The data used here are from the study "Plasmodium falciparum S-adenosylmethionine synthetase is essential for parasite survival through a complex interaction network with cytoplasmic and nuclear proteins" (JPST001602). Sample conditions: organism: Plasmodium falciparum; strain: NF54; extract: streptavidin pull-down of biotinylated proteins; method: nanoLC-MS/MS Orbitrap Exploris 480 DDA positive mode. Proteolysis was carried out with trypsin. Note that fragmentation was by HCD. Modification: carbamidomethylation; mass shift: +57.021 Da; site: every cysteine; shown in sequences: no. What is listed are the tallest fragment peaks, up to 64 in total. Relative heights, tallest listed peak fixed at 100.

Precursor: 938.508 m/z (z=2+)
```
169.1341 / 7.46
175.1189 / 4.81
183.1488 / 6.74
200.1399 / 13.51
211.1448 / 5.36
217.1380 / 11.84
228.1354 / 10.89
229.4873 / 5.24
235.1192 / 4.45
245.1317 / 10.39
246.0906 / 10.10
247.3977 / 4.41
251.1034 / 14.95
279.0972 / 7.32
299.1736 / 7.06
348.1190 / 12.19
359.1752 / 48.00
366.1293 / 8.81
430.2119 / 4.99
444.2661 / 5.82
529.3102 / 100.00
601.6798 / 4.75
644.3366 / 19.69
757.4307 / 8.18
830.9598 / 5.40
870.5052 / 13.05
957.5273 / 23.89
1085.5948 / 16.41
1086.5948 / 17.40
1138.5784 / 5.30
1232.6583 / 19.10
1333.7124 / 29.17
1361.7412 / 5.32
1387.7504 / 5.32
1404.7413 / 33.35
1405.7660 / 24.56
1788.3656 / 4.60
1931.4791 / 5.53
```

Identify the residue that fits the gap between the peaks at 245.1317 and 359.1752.
The spacing of 114.0435 matches asparagine (N), whose residue mass is 114.0429.

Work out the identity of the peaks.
[(175.12, "y1 +R"), (529.31, "y5"), (870.51, "y8 +LID"), (957.53, "y9 +S"), (1085.59, "y10 +Q"), (1333.71, "y12 +TF"), (1404.74, "y13 +A"), (245.13, "b2 +LM"), (359.18, "b3 +N"), (644.34, "b6 +IAT"), (1232.66, "b11"), (217.14, "a2"), (183.15, "int PL-CO"), (200.14, "int NI-CO"), (211.14, "int PL"), (228.14, "int NI"), (246.09, "int MN"), (299.17, "int NIA"), (430.21, "int MNIA"), (1086.59, "y10 13C")]

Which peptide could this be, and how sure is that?
LMNIATFQSLIDPLSGR (0.99)